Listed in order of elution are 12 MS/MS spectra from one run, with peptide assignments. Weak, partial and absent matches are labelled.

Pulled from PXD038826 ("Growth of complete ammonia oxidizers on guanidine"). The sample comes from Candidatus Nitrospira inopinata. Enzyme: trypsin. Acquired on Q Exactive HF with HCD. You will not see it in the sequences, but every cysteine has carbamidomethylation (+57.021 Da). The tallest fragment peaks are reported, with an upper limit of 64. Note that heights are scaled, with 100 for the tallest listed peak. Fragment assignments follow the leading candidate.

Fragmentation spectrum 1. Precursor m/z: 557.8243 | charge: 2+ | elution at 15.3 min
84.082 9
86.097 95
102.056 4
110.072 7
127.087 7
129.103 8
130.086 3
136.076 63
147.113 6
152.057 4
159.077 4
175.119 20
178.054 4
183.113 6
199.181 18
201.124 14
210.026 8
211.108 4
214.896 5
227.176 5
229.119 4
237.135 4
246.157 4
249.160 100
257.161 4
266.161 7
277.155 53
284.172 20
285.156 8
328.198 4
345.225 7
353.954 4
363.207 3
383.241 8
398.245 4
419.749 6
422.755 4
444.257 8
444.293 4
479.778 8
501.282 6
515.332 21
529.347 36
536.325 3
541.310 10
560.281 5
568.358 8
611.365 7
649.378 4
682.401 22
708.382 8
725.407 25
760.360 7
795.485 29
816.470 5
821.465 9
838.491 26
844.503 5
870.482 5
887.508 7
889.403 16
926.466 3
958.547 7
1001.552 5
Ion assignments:
* 249.16 = a2
* 86.10 = immonium L/I
* 136.08 = immonium Y
* 277.16 = b2
* 838.49 = y7
* 725.41 = y6
* 284.17 = y2
* 821.47 = y7-17
* 84.08 = immonium K-17
* 708.38 = y6-17
* 383.24 = y3
* 285.16 = internal ING
* 129.10 = y1-18
* 266.16 = y2-18
* 611.37 = y5
* 110.07 = immonium H
* 501.28 = y8^2
* 419.75 = y7^2
* 147.11 = y1
* 1001.55 = y8
* 328.20 = internal GK(+43.01)V
* 237.14 = internal VH
* 363.21 = y6^2
* 130.09 = y1-17
Call: IYINGK(+43.01)VHK
Confidence: 85%
PTMs: carbamylation on K6
Molecular formula: C51H83N15O13
Bonds covered: 7 of 8
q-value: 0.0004
Source protein: Short chain amide porin (NITINOP_2921, A0A0S4KUZ2)

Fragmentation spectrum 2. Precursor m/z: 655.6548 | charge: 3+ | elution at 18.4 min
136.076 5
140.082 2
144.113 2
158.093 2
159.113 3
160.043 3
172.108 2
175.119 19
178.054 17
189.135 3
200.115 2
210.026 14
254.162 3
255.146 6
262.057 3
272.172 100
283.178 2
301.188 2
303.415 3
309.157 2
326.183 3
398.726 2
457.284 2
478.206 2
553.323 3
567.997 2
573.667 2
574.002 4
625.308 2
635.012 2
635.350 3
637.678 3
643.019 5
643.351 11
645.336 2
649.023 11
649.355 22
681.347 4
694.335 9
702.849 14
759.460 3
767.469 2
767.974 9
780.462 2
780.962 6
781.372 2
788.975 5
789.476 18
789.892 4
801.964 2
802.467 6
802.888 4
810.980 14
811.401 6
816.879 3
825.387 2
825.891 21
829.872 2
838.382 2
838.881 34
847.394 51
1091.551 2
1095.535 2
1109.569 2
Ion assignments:
* 272.17 = y2
* 847.39 = b15^2
* 838.88 = b15-17^2
* 175.12 = y1
* 702.85 = b12^2
* 694.34 = b12-17^2
* 255.15 = y2-17
* 136.08 = immonium Y
* 254.16 = y2-18
* 553.32 = b4-17
* 158.09 = y1-17
* 1109.57 = b10-17
* 838.38 = b15-18^2
* 398.73 = b6^2
* 781.37 = b14-17^2
* 645.34 = b11^2
* 200.12 = b1
Call: (+43.01)-RITRPETGTAYDSSDPR
Confidence: 35%

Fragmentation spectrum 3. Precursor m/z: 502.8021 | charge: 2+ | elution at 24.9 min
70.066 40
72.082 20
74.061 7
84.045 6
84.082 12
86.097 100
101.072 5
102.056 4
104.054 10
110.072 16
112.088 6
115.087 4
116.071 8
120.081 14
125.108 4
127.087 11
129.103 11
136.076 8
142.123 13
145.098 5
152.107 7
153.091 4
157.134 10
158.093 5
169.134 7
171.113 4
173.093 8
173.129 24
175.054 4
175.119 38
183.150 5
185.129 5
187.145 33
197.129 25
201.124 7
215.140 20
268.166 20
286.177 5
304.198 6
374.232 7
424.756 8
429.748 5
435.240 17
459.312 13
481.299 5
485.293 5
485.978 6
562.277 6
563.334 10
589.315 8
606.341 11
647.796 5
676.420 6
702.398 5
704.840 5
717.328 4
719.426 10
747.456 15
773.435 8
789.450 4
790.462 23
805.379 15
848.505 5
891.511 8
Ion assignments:
* 86.10 = immonium L/I
* 175.12 = y1
* 187.15 = a2
* 197.13 = b2-18
* 790.46 = y6
* 268.17 = b3-18
* 215.14 = b2
* 84.08 = immonium K-17
* 606.34 = y4
* 157.13 = internal AL-28
* 104.05 = immonium M
* 719.43 = y5
* 773.44 = y6-17
* 589.32 = y4-17
* 891.51 = y7
* 173.09 = internal TA
* 74.06 = immonium T
* 112.09 = immonium R-17
* 158.09 = y1-17
* 286.18 = b3
* 185.13 = internal AL
* 145.10 = internal TA-28
* 702.40 = y5-17
Call: LTALKM(+15.99)K(+27.99)R
Confidence: 65%
Alternatives: LTALK(+27.99)M(+15.99)KR [25%]
Source protein: Periplasmic heavy metal sensor (NITINOP_2655, A0A0S4KYV7)

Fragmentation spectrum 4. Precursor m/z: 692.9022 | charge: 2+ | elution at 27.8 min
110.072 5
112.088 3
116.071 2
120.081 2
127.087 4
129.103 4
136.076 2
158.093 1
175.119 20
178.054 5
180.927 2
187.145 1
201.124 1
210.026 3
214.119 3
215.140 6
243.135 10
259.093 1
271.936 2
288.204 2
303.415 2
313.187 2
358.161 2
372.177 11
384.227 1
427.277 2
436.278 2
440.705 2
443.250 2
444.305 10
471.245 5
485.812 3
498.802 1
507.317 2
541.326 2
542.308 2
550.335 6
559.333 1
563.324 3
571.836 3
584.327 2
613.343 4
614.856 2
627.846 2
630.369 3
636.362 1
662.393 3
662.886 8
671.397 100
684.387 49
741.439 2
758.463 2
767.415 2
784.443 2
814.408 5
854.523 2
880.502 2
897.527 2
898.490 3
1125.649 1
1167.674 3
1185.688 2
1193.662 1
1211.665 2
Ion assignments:
* 684.39 = p-17^2
* 175.12 = y1
* 372.18 = b3
* 243.14 = b2
* 444.31 = y3
* 215.14 = a2
* 471.25 = b4
* 613.34 = y5-17
* 112.09 = immonium R-17
* 571.84 = y9^2
* 630.37 = y5
* 563.32 = y9-17^2
* 507.32 = y8^2
* 358.16 = internal EEV
* 443.25 = a4
* 897.53 = y7-17
* 427.28 = y3-17
* 542.31 = y4-17
* 627.85 = y10-17^2
* 784.44 = y6-17
* 541.33 = y4-18
* 584.33 = b5
* 498.80 = y8-17^2
* 559.33 = y4
* 259.09 = internal EE
* 1193.66 = b10-17
* 636.36 = y10^2
* 1125.65 = y9-17
* 158.09 = y1-17
Call: IEEVLK(+43.01)ADLRR
Confidence: 85%
PTMs: carbamylation on K6
Molecular formula: C59H105N19O19
Bonds covered: 9 of 10
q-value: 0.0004
Source protein: TolB protein, periplasmic protein involved in the tonb-independent uptake of group A colicins (NITINOP_1947, A0A0S4KRE9)

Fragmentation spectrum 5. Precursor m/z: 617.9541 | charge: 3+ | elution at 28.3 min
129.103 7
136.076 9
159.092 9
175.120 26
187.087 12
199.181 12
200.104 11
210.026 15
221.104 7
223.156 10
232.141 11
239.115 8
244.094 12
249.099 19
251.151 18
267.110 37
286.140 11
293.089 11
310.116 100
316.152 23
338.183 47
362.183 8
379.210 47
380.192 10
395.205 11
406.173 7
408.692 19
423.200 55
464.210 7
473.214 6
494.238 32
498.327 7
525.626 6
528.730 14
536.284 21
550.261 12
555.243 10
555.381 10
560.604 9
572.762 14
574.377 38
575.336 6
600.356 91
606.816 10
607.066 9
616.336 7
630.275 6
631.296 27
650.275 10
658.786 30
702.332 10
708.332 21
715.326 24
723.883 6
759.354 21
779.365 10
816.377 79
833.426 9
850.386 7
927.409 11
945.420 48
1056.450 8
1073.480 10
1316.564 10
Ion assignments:
* 310.12 = b2
* 816.38 = y8
* 423.20 = b3
* 945.42 = y9
* 379.21 = y3
* 494.24 = y4
* 658.79 = y13^2
* 631.30 = y5
* 175.12 = y1
* 715.33 = y14^2
* 316.15 = y5^2
* 708.33 = b6
* 759.35 = y7
* 536.28 = b4
* 408.69 = y8^2
* 251.15 = internal HL
* 572.76 = y11^2
* 528.73 = y10-17^2
* 244.09 = internal GDA
* 286.14 = internal IGD
* 395.21 = a3
* 927.41 = y9-18
* 232.14 = y2
* 200.10 = internal AQ
* 1073.48 = y10
* 702.33 = y6
* 223.16 = internal HL-28
* 1316.56 = y13
* 779.37 = b7
* 650.28 = y13-17^2
* 560.60 = y16^3
* 362.18 = y3-17
* 1056.45 = y10-17
* 464.21 = y9-18^2
* 473.21 = y9^2
* 630.28 = y12^2
Call: (+43.01)-EHLIGDAQEGGAHDFGR
Confidence: 85%
PTMs: carbamylation on the N-terminus
Molecular formula: C77H114N26O28
Bonds covered: 16 of 16
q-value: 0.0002
Source protein: Glucose-1-phosphate adenylyltransferase (glgC, A0A0S4KXV4)

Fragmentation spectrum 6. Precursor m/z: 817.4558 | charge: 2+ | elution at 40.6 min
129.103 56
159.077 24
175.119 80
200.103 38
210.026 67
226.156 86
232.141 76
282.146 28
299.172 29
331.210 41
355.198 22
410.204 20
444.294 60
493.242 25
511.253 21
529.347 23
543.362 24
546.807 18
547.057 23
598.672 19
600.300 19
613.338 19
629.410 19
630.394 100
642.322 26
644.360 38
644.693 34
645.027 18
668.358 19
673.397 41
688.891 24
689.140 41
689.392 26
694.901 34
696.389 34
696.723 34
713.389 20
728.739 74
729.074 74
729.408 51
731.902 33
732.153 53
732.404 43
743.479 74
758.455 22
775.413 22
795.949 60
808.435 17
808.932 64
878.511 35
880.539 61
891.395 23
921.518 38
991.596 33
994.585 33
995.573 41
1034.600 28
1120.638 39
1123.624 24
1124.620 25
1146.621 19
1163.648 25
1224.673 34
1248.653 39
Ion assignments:
* 175.12 = y1
* 808.93 = p-17^2
* 729.41 = y12-18^2
* 921.52 = y7
* 694.90 = y11^2
* 1034.60 = y8
* 1163.65 = y9
* 159.08 = b2
* 758.46 = y6
* 713.39 = b7
* 1146.62 = y9-17
* 600.30 = b6
* 629.41 = y5
Call: SASPKELYEALVK(+43.01)R
Confidence: 85%
PTMs: carbamylation on K13
Molecular formula: C72H120N20O23
Bonds covered: 8 of 13
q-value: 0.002
Source protein: Hydroxylamine dehydrogenase (hao, A0A0S4KTM8)

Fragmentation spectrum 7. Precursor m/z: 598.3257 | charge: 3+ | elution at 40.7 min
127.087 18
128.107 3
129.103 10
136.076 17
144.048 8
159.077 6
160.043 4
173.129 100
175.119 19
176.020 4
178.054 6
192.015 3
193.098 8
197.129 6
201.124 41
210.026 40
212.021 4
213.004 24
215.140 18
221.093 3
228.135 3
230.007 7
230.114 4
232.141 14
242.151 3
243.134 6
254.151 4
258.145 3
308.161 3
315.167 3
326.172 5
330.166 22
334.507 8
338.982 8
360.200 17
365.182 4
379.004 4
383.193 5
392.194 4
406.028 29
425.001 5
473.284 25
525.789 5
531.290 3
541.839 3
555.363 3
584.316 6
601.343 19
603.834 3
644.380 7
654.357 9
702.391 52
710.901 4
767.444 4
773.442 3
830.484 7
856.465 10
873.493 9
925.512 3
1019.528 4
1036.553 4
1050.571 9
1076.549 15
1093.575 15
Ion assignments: no ion series assigned
Call: no peptide assigned

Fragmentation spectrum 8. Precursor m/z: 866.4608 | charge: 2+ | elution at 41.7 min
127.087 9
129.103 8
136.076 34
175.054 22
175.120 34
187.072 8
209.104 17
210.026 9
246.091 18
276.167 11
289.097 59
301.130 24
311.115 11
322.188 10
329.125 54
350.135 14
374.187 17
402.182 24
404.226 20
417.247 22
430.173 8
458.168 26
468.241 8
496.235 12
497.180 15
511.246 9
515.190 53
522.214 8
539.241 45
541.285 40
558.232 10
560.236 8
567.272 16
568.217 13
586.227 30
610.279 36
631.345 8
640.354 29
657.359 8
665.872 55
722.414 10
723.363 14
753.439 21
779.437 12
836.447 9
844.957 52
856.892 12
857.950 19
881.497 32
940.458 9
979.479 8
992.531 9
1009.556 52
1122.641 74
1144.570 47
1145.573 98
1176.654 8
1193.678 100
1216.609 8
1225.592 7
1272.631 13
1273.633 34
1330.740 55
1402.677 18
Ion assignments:
* 1193.68 = y10
* 1122.64 = y9
* 289.10 = b2
* 665.87 = y11^2
* 1330.74 = y11
* 1009.56 = y8
* 539.24 = b4
* 541.29 = y4
* 610.28 = b5
* 175.12 = y1
* 881.50 = y7
* 640.35 = y5
* 402.18 = b3
* 175.05 = b1
* 753.44 = y6
* 404.23 = y3
* 857.95 = p-17^2
* 209.10 = internal HA
* 374.19 = a3
* 723.36 = b6
* 779.44 = y13^2
* 276.17 = y2
* 722.41 = y12^2
* 322.19 = internal IHA
* 511.25 = a4
* 992.53 = y8-17
* 1176.65 = y10-17
* 657.36 = y11-17^2
* 979.48 = b8
* 522.21 = b4-17
Call: (+43.01)-MNIHALQQIVHQTR
Confidence: 90%
PTMs: carbamylation on the N-terminus
Molecular formula: C73H122N26O21S
Bonds covered: 13 of 13
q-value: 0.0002
Source protein: Succinate dehydrogenase/fumarate reductase, flavoprotein subunit or L-aspartate oxidase (sdhA or nadB, A0A0S4KN65)

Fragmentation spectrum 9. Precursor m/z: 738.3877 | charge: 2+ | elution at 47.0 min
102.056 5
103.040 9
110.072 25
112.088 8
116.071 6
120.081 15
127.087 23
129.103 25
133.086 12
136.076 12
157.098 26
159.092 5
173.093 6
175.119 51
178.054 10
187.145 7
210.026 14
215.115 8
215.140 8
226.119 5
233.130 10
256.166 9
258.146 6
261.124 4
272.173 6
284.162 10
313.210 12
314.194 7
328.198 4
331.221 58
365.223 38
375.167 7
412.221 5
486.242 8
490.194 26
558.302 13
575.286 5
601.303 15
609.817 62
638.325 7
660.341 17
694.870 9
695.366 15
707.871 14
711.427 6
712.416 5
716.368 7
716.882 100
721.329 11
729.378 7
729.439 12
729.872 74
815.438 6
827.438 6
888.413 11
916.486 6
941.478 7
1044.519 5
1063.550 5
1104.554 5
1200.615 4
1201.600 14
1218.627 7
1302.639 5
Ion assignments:
* 729.87 = p-17^2
* 609.82 = y10^2
* 331.22 = y2
* 175.12 = y1
* 365.22 = y6^2
* 490.19 = internal PYND
* 157.10 = b1
* 129.10 = a1
* 660.34 = y11^2
* 601.30 = y10-17^2
* 1201.60 = y10-17
* 313.21 = y2-18
* 729.44 = y6
* 136.08 = immonium Y
* 233.13 = internal PY-28
* 486.24 = y4-17
* 112.09 = immonium R-17
* 375.17 = internal PYN
* 716.37 = internal PYNDLL
* 314.19 = y2-17
* 941.48 = y8-17
* 729.38 = p-18^2
* 1218.63 = y10
* 711.43 = y6-18
* 258.15 = b2
* 827.44 = y7-17
* 1104.55 = y9-17
* 1302.64 = y11-17
* 712.42 = y6-17
* 261.12 = internal PY
* 1200.62 = y10-18
Call: (+43.01)-LTPYNDLLGDRR
Confidence: 40%

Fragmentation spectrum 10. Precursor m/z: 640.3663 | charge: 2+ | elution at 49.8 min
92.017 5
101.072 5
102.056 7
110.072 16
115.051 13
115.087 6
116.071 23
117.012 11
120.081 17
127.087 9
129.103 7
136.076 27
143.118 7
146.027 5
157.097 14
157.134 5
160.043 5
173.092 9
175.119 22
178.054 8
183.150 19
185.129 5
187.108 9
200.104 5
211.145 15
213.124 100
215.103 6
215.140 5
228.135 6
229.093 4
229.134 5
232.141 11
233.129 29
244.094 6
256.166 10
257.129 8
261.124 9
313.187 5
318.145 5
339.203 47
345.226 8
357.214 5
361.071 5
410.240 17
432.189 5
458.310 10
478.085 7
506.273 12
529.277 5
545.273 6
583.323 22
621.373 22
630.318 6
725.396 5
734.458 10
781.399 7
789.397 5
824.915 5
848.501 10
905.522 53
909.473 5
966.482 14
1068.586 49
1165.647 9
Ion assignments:
* 905.52 = y8
* 1068.59 = y9
* 136.08 = immonium Y
* 583.32 = y10^2
* 175.12 = y1
* 621.37 = y5
* 183.15 = a2
* 211.15 = b2
* 232.14 = y2
* 848.50 = y7
* 734.46 = y6
* 458.31 = y4
* 1165.65 = y10
* 345.23 = y3
* 545.27 = b5
* 432.19 = internal PYGN
* 318.15 = internal PYG
Call: LPYGNLYLLGR at M+1
Confidence: 99%
PTMs: none
Molecular formula: C61H95N15O15
Bonds covered: 10 of 10
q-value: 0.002
Source protein: LPS-assembly protein LptD (NITINOP_2818, A0A0S4KX74)

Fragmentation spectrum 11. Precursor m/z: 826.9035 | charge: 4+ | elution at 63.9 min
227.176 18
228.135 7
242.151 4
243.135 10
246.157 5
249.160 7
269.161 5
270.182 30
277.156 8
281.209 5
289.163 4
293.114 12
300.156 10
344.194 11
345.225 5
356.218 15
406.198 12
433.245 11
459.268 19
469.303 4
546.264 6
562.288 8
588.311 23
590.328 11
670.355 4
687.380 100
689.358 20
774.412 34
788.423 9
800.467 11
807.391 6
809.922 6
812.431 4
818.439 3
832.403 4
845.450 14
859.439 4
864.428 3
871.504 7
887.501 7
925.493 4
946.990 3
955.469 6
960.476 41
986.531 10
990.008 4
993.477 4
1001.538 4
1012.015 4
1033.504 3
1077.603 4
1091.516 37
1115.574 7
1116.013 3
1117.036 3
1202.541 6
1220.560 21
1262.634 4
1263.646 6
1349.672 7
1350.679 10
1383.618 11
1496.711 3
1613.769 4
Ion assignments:
* 687.38 = y6
* 774.41 = y7
* 344.19 = y6^2
* 590.33 = y5
* 243.14 = b2
* 300.16 = b3
* 887.50 = y8
* 807.39 = b13^2
* 1613.77 = b13
* 812.43 = b7
* 1001.54 = y9
* 670.36 = y6-17
* 1116.01 = b18^2
Call: IEGLNWVLDRCQELEEMDANLSPSSLQR at M+2
Confidence: 90%
PTMs: only the fixed ones
Molecular formula: C139H224N40O49S2
Bonds covered: 10 of 27
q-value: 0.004
Source protein: Uncharacterized protein (NITINOP_0868, A0A0S4KN20)

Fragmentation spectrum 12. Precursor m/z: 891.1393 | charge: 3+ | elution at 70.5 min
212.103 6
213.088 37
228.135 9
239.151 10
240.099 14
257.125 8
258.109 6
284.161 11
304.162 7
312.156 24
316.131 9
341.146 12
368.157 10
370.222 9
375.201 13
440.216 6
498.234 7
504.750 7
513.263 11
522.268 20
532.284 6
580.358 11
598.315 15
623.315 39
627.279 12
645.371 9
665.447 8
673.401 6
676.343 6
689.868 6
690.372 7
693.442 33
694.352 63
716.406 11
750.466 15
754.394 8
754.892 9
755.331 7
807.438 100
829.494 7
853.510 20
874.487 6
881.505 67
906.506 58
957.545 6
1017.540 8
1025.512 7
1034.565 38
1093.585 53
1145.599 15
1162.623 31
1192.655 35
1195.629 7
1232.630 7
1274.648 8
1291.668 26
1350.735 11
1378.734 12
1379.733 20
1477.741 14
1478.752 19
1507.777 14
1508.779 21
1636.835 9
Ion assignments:
* 807.44 = y7
* 881.51 = b8
* 694.35 = y6
* 906.51 = y8
* 1093.59 = b10
* 623.32 = y5
* 1034.57 = y9
* 213.09 = internal PD
* 1192.66 = b11
* 693.44 = b6
* 1162.62 = y10
* 1291.67 = y11
* 312.16 = internal PDV
* 1508.78 = b13 isotope
* 1379.73 = b12 isotope
* 853.51 = a8
* 522.27 = y4
* 1478.75 = y12 isotope
* 750.47 = b7
* 1145.60 = y10-17
* 240.10 = internal EQ-18
* 1477.74 = y12
* 1507.78 = b13
* 375.20 = y3
* 627.28 = internal PDVWE
* 1378.73 = b12
* 580.36 = b5
* 1350.74 = a12
* 239.15 = b2-17
* 228.14 = internal QV
* 370.22 = b3
* 754.89 = b13^2 isotope
* 316.13 = internal WE
* 257.13 = internal QQ
* 1274.65 = y11-17
* 665.45 = a6
* 1017.54 = y9-17
* 754.39 = b13^2
* 304.16 = y2
* 498.23 = internal PDVW
* 690.37 = b12^2 isotope
* 258.11 = internal EQ
* 212.10 = internal NP
* 676.34 = y6-18
* 689.87 = b12^2
Call: VRNPLLGMPDVWEQQVLATFAER at M+2
Confidence: 99%
PTMs: none
Molecular formula: C120H189N33O34S
Bonds covered: 17 of 22
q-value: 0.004
Source protein: Tll0287-like domain-containing protein (NITINOP_0626, A0A0S4KMB6)